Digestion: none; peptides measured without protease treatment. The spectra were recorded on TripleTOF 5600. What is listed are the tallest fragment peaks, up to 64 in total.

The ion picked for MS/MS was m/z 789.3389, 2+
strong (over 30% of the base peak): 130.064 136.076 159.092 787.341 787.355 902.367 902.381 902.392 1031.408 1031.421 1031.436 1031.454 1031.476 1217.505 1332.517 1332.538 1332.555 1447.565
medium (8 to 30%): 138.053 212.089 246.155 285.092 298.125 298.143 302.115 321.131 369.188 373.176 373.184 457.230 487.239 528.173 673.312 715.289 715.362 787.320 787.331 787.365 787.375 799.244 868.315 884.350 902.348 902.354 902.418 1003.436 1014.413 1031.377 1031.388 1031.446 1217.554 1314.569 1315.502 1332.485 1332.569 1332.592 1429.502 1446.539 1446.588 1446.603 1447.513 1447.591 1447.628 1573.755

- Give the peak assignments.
  b3 +DTR at 373.184, b4 +N at 487.239, b5 +W at 673.312, b6 +N at 787.355, b7 +D at 902.381, b8 +E at 1031.421, b9 +W at 1217.505, b10 +D at 1332.517, b11 +N at 1446.588, b8-NH3 at 1014.413, b10-NH3 at 1315.502, b11-NH3++ at 715.289, a8 at 1003.436, internal-RNW at 457.230, imm(W) at 159.092

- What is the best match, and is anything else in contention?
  {"DTRNWNDEWDNL": "99%"}